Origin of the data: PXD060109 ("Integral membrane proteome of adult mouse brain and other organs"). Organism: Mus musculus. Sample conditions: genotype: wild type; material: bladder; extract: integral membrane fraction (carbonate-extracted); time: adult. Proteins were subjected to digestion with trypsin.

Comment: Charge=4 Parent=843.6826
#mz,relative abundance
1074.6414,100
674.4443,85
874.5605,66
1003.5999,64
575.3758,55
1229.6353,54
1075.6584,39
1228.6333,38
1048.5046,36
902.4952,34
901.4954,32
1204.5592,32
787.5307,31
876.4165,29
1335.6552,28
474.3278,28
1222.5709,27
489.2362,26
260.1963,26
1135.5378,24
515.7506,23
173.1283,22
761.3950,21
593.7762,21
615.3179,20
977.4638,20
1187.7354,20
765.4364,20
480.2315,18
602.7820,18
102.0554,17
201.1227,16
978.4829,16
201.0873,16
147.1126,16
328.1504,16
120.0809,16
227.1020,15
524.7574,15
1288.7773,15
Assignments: 147.11 [y1] | 260.20 [y2] | 474.33 [y4] | 575.38 [y5] | 674.44 [y6] | 787.53 [y7] | 874.56 [y8] | 1003.60 [y9] | 1074.64 [y10] | 1187.74 [y11] | 1288.78 [y12] | 761.40 [b6] | 876.42 [b7] | 977.46 [b8] | 489.24 [b8²⁺] | 1048.50 [b9] | 524.76 [b9²⁺] | 1135.54 [b10] | 1222.57 [b11] | 1335.66 [b12] | 615.32 [b5-H2O] | 480.23 [b8-H2O²⁺] | 515.75 [b9-H2O²⁺] | 1204.56 [b11-H2O] | 602.78 [b11-H2O²⁺] | 173.13 [SL-CO internal] | 201.09 [AE internal] | 201.12 [SL internal] | 102.06 [imm(E)] | 120.08 [imm(F)]
Potential peptides:
- FRLDTQDTASSLQSDSTTETIAESIVTTILK: 99%
PTMs: none | Molecular formula: C143H239N37O56 | Monoisotopic mass: 3370.6991 Da | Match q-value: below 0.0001 | Organism: Mus musculus